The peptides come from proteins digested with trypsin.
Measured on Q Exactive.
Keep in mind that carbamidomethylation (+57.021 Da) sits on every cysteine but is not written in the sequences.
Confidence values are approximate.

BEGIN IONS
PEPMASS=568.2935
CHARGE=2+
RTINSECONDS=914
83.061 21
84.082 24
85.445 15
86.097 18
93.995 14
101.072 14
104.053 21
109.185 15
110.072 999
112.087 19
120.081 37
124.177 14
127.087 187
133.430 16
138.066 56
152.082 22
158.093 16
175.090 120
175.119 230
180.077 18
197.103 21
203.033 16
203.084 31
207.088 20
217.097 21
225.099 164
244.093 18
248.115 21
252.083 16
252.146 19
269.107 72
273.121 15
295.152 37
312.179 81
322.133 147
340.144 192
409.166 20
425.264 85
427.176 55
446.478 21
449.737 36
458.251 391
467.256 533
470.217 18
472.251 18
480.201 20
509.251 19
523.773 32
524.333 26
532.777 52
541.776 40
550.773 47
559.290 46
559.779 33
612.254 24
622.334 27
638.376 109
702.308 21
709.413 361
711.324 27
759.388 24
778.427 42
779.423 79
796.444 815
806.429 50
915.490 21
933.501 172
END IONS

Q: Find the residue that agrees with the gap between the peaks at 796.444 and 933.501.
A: The spacing comes out at 137.057. That corresponds to histidine (H), residue mass 137.059.

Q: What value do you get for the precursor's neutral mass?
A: 1134.572 Da, calculated as (m/z − 1.00728) × 2.

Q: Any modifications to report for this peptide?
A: Nope.

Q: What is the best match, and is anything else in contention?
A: AMHSANVLHR
Confidence in the match: 99%
Alternatives: none in contention

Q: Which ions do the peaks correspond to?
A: 86.10 -> immonium L/I, 104.05 -> immonium M, 110.07 -> immonium H, 112.09 -> immonium R-NH3, 158.09 -> y1-NH3, 175.09 -> a2, 175.12 -> y1, 197.10 -> internal HS-CO, 203.08 -> b2, 207.09 -> internal HS-H2O, 225.10 -> internal HS, 269.11 -> internal MH, 273.12 -> internal SAN, 295.15 -> y2-NH3, 312.18 -> y2, 322.13 -> b3-H2O, 340.14 -> b3, 409.17 -> b4-H2O, 425.26 -> y3, 427.18 -> b4, 458.25 -> y8-H2O++, 467.26 -> y8++, 480.20 -> b5-H2O, 523.77 -> y9-H2O++, 524.33 -> y4, 532.78 -> y9++, 559.29 -> precursor-H2O++, 559.78 -> precursor-NH3++, 612.25 -> b6, 638.38 -> y5, 709.41 -> y6, 711.32 -> b7, 778.43 -> y7-H2O, 779.42 -> y7-NH3, 796.44 -> y7, 915.49 -> y8-H2O, 933.50 -> y8